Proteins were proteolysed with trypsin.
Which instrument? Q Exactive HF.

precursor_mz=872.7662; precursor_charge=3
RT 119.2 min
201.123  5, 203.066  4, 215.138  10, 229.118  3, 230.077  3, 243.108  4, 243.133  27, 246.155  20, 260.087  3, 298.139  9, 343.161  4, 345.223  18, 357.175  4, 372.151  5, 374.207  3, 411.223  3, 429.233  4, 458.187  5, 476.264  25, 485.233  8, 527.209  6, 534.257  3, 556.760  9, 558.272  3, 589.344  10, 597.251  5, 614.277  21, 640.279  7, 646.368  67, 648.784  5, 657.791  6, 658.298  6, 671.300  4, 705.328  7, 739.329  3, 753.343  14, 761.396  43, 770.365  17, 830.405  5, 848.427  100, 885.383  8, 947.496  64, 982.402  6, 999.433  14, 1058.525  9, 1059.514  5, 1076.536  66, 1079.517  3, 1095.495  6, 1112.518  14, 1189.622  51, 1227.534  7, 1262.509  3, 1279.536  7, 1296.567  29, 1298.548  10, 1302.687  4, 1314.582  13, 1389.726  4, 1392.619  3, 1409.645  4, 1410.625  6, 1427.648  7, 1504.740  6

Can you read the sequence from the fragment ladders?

At charge 3+, a precursor m/z of 872.7662 gives a neutral mass of 2615.277 Da.

y ladder, read from the C-terminal end, beginning with water plus a proton (19.018):
y2 246.155: +227.137 = possibly A + R, or L/I + N, or Q + V (order not shown)
y3 345.223: +99.068 = V
y4 476.264: +131.041 = M
y5 589.344: +113.080 = L/I
y6 646.368: +57.024 = G
y7 761.396: +115.028 = D
y8 848.427: +87.031 = S
y9 947.496: +99.069 = V
y10 1076.536: +129.040 = E
y11 1189.622: +113.086 = L/I
y13 1389.726: +200.104 = possibly L/I + S, or T + V (order not shown)
Last y ion to whole peptide (MH+): 1226.56 = a gap, left open

b series (read from the N-terminus; start 1.007, a proton):
b2 243.133: +242.126 = possibly E + L/I, or K + N (order not shown)
b3 357.175: +114.042 = N
b4 485.233: +128.058 = Q
b5 614.277: +129.044 = E
b6 671.300: +57.023 = G
b7 770.365: +99.065 = V
b8 885.383: +115.018 = D
b9 999.433: +114.050 = N
b10 1112.518: +113.085 = L/I
b11 1227.534: +115.016 = D
b12 1314.582: +87.048 = S
b13 1427.648: +113.066 = L/I

So far the sequence reads <242.126>NQEGVDNLDSLLEVSDGLMV<227.137>, with masses in place of the unread parts. I and L are not distinguished.

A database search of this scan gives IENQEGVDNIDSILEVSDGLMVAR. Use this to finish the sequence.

Gap 242.126 -> IE (242.127)
Gap 227.137 -> AR (227.138)
Calculated mass 2615.275 Da; observed 2615.277 Da.

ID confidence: 0.99
Peaks accounted for: internal SI = 201.123 | internal DS = 203.066 | a2 = 215.138 | internal ID = 229.118 | internal DN = 230.077 | internal NQ = 243.108 | b2 = 243.133 | y2 = 246.155 | internal SDG = 260.087 | internal DNI = 343.161 | y3 = 345.223 | b3 = 357.175 | internal ENQ = 372.151 | internal IDSI = 429.233 | internal DNID = 458.187 | y4 = 476.264 | b4 = 485.233 | y5 = 589.344 | b5-NH3 = 597.251 | b5 = 614.277 | y6 = 646.368 | b6 = 671.300 | b7-NH3 = 753.343 | y7 = 761.396 | b7 = 770.365 | y8 = 848.427 | b8 = 885.383 | y9 = 947.496 | b9-NH3 = 982.402 | b9 = 999.433 | y10-H2O = 1058.525 | y10-NH3 = 1059.514 | y10 = 1076.536 | b10-NH3 = 1095.495 | b10 = 1112.518 | y11 = 1189.622 | b11 = 1227.534 | b12-H2O = 1296.567 | b12 = 1314.582 | y13 = 1389.726 | b13-H2O = 1409.645 | b13-NH3 = 1410.625 | b13 = 1427.648